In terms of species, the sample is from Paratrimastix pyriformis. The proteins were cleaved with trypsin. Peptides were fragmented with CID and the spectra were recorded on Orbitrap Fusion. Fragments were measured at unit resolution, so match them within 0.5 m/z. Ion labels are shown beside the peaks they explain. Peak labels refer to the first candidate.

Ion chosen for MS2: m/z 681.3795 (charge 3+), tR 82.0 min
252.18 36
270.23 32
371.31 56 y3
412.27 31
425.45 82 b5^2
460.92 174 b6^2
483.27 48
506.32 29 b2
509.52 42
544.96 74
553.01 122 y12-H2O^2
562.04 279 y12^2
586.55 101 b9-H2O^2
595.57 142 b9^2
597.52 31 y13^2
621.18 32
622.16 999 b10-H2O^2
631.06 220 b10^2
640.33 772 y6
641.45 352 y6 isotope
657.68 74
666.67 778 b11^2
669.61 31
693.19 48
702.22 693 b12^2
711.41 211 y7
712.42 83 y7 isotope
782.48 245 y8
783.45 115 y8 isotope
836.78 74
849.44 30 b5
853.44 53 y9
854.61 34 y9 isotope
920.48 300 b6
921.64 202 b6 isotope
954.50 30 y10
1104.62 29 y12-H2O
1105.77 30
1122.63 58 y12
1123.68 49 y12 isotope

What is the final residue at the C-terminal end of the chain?
The residue is arginine (R).

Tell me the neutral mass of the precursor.
In daltons, 2041.117, from (m/z − 1.00728) × 3.

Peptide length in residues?
It contains 18 residues.

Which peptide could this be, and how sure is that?
(+229.16)-YISQQAPATAAAPATPVR (confidence 99%)

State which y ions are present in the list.
y3, y6, y7, y8, y9, y10, y12 and y13.

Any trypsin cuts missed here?
The peptide contains none.

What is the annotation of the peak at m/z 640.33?
The peak at m/z 640.33 is the ion y6, which here means the last 6 residues (PATPVR), charge 1+.

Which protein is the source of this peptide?
Narbonolide/10-deoxymethynolide synthase PikA1 (PAPYR_8948, A0ABQ8U9J5), residues 5125 to 5142.